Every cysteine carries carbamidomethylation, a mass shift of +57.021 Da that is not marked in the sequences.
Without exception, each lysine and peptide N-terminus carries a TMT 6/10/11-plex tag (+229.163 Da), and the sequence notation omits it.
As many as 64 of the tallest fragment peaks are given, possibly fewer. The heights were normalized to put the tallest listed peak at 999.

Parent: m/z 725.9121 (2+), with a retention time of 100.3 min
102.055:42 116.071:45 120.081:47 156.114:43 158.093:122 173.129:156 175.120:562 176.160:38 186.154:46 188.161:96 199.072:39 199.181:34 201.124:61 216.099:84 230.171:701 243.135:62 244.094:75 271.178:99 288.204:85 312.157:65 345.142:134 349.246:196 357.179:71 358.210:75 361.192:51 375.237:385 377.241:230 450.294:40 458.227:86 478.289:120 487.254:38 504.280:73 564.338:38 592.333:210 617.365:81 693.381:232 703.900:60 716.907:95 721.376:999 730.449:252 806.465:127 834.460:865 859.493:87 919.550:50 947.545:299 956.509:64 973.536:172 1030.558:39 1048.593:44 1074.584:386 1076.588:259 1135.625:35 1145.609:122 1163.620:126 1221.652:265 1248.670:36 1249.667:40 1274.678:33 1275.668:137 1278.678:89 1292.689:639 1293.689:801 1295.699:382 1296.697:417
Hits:
* FTNELIESIR (0.99)
Modifications: only the fixed ones
Calculated monoisotopic mass: 1449.8030 Da
Mass error: +4.6 ppm
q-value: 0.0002
Protein match: Chromosomal replication initiator protein DnaA (dnaA, B8FXW6)
Position in protein: 186-195
Neutral mass: 1449.810 Da
Peak identities:
102.055 42 Imm-E
116.071 45 n/a
120.081 47 Imm-F
156.114 43 n/a
158.093 122 y1-NH3
173.129 156 int. SI-CO
175.120 562 y1
176.160 38 n/a
186.154 46 n/a
188.161 96 n/a
199.072 39 n/a
199.181 34 n/a
201.124 61 int. SI
216.099 84 int. TN
230.171 701 tag ion
243.135 62 int. EL
244.094 75 int. NE
271.178 99 y2-NH3
288.204 85 y2
312.157 65 n/a
345.142 134 int. TNE
349.246 196 a1
357.179 71 int. NEL
358.210 75 y3-NH3
361.192 51 n/a
375.237 385 y3
377.241 230 b1
450.294 40 a2
458.227 86 int. TNEL
478.289 120 b2
487.254 38 y4-NH3
504.280 73 y4
564.338 38 a3
592.333 210 b3
617.365 81 y5
693.381 232 a4
703.900 60 n/a
716.907 95 prec-H2O^2+
721.376 999 b4
730.449 252 y6
806.465 127 a5
834.460 865 b5
859.493 87 y7
919.550 50 a6
947.545 299 b6
956.509 64 y8-NH3
973.536 172 y8
1030.558 39 n/a
1048.593 44 a7
1074.584 386 y9
1076.588 259 b7
1135.625 35 a8
1145.609 122 b8-H2O
1163.620 126 b8
1221.652 265 n/a
1248.670 36 n/a
1249.667 40 n/a
1274.678 33 n/a
1275.668 137 n/a
1278.678 89 n/a
1292.689 639 n/a
1293.689 801 n/a
1295.699 382 n/a
1296.697 417 n/a

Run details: The origin of the sample is Desulfitobacterium hafniense DCB-2. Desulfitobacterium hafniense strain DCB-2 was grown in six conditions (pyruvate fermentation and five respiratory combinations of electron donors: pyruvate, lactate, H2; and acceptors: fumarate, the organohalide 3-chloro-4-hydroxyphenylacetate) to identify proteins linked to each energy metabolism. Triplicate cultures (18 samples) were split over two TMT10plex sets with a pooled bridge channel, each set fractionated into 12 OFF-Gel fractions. Sample conditions: strain: DCB-2; material: cells; extract: OFF-Gel peptide fraction; fraction: 02. Peptides were produced with trypsin as the protease. Acquired on Orbitrap Fusion Lumos with HCD.